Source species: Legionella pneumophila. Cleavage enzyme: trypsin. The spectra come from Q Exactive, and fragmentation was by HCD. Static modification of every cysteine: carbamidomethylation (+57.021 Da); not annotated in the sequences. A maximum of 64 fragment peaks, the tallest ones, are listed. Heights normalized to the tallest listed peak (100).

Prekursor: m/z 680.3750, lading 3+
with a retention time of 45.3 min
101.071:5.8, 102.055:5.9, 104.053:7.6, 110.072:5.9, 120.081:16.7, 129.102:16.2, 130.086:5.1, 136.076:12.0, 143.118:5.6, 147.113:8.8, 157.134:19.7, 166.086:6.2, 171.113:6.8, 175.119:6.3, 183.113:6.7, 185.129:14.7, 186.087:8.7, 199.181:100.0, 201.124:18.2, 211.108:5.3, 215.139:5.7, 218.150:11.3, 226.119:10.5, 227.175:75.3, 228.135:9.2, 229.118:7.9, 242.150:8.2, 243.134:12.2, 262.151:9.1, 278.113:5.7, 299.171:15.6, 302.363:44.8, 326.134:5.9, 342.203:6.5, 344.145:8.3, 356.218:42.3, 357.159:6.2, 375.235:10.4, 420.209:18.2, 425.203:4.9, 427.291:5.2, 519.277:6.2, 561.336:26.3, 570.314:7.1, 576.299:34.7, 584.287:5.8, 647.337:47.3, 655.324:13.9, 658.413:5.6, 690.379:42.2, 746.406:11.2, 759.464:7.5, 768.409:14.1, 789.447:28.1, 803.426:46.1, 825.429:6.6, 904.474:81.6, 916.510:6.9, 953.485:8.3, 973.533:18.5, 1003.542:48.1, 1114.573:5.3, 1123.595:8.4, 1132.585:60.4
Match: AINPQMIGQLGLGVAGVSDAK
Est. probability: 0.90
Formula: C88H151N25O28S; Precursor error: +7.4 ppm; Intensity explained: 33%; Bonds covered: 16 of 20; Order taken from the database: A1-I2, P4-M6, S18-D19
Fragment matches: 647.34 = y7+ | 803.43 = y9+ | 576.30 = y6+ | 157.13 = a2+ | 973.53 = y11+ | 420.21 = y4+ | 201.12 = y2-NH3+ | 129.10 = y1-H2O+ | 299.17 = b3+ | 185.13 = b2+ | 768.41 = b7+ | 655.32 = b6+ | 218.15 = y2+ | 746.41 = y8+ | 228.14 = int. GLG | 147.11 = y1+ | 1123.60 = b11+ | 953.49 = b9+ | 104.05 = immonium M | 916.51 = y10+ | 825.43 = b8+ | 357.16 = int. PQM | 519.28 = y5+ | 101.07 = immonium Q | 130.09 = y1-NH3+